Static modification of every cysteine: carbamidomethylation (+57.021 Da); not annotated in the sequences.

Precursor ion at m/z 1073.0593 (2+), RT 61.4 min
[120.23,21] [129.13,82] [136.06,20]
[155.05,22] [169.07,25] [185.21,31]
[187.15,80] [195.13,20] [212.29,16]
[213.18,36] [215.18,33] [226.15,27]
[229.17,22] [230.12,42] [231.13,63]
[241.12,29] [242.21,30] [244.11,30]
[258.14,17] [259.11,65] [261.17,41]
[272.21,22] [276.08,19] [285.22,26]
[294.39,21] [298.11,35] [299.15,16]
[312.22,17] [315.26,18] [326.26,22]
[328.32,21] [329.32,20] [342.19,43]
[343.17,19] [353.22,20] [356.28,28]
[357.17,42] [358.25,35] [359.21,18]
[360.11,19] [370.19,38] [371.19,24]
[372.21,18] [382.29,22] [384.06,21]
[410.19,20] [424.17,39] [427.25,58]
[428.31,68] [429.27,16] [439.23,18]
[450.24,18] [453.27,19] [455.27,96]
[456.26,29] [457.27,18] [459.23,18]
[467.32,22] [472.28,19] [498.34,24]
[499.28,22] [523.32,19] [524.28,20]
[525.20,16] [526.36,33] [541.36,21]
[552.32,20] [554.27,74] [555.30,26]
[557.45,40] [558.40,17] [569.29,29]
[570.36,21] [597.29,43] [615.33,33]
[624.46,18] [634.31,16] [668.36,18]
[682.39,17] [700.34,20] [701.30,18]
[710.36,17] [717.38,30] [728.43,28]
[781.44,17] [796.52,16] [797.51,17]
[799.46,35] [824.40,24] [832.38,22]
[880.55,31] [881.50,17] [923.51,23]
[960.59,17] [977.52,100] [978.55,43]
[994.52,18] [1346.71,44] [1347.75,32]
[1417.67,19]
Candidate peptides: {"EELKDLAPGTNPPFLVYNK": "99%"}
Mass error: -5.3 ppm; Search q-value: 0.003; Protein match: Chloride intracellular channel protein 2 (CLIC2, O15247); Organism: Homo sapiens; Measured neutral mass: 2144.104 Da
Annotation:
120.23: imm. F
129.13: y1-H2O
136.06: imm. Y
231.13: a2
241.12: b2-H2O
244.11: y2-NH3
259.11: b2
261.17: y2
372.21: b3
424.17: y3
472.28: a4
523.32: y4
597.29: b5-H2O or y10++
615.33: b5
700.34: a6 or y13-H2O++
710.36: b6-H2O
728.43: b6
781.44: b7-H2O
799.46: b7
880.55: y7
881.50: y7 M+1
977.52: y8
978.55: y8 M+1
1346.71: y12
1347.75: y12 M+1
1417.67: y13

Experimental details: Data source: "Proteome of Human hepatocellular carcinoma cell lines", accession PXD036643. Sample from Homo sapiens. Conditions of this sample: run type: fraction series; strain: HCCLM3; material: cultured cells; health: hepatocellular carcinoma; medium: DMEM with 10% fetal bovine serum; extract: whole-cell lysate tryptic peptides, high-pH reversed-phase fractionated; fraction: 5. Proteins were proteolysed with trypsin. Spectra were acquired by HCD fragmentation; the instrument was Q Exactive HF. Fragment tolerance: 0.5 m/z.